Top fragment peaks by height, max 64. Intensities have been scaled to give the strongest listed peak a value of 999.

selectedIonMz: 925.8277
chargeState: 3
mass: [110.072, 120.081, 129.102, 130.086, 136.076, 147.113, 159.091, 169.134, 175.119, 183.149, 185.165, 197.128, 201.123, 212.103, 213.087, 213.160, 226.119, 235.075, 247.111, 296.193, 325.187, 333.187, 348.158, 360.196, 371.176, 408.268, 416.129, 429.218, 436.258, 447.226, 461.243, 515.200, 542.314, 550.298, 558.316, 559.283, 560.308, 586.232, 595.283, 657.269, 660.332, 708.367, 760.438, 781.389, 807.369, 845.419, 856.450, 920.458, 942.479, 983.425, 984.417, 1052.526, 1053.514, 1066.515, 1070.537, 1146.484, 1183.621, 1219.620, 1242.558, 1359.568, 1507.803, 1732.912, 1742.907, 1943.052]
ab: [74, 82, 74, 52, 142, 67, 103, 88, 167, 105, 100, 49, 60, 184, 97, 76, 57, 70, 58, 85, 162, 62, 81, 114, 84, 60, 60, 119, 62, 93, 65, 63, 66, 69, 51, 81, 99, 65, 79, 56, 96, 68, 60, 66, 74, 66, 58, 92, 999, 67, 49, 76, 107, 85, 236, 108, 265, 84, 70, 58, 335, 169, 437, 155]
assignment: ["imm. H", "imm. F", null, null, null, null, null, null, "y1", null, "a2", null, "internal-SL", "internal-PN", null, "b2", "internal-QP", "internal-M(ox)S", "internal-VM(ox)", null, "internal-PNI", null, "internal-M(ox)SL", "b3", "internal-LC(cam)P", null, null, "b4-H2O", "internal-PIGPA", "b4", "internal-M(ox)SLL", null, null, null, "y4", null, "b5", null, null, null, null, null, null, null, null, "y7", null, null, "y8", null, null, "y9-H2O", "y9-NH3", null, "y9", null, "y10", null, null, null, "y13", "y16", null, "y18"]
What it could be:
1. IVM(ox)SLLC(cam)PIGPAPNILQPSAEFVHR, very high, 99%
Theoretical neutral mass: 2774.4612 Da
Cleavages seen: 13 of 24
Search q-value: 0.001

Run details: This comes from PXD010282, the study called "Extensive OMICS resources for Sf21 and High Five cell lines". Organisms in this study: Spodoptera frugiperda and Trichoplusia ni. The sample: strain: Sf21; material: cells; extract: tryptic peptides, high pH reversed-phase prefractionated; method: MaxQuant Andromeda peak list, HCD FTMS. Digestion: trypsin. The peak lists were processed by MaxQuant, which moves fragments of known charge to their 1+ m/z.